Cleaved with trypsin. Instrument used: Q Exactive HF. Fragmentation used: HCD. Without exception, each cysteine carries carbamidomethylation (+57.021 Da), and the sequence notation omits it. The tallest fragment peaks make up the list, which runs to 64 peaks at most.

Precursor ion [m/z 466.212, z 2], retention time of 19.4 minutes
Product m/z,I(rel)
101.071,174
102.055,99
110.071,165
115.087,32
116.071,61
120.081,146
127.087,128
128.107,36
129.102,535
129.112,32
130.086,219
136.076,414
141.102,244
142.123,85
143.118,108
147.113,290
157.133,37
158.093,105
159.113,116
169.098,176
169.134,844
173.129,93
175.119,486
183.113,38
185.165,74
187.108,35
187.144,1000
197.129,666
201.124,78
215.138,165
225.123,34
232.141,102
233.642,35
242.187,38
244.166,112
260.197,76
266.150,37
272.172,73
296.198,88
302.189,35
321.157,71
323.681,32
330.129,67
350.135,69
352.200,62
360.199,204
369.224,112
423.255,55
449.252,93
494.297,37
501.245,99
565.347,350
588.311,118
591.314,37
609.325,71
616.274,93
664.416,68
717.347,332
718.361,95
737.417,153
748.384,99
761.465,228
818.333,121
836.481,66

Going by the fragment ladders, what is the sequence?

The precursor at m/z 466.212, charge 2+, has a neutral mass of 930.409 Da.

y series read C-terminus first; origin at water plus a proton (19.018):
y1 175.119: +156.101 = R
y3 501.245: +326.126 = a mass that would fit Y + Y
y4 616.274: +115.029 = D
y6 818.333: +202.059 = a gap that could be A + M, or D + S
Whole peptide (MH+) minus the last y ion: 113.08 = L/I

What the steps support is L[gap 202.059]D[gap 326.126]R; they leave the rest open. Each L may be isoleucine.

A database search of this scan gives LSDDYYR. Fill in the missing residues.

202.059: SD, 202.059 by calculation
326.126: YY, 326.127 by calculation
The peptide's calculated mass is 930.408 Da.

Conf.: 98%
Fragment assignments:
129.112: imm(R)
136.076: imm(Y)
158.093: y1-NH3
173.129: a2
175.119: y1
183.113: b2-H2O
201.124: b2
321.157: y2-NH3
501.245: y3
616.274: y4
818.333: y6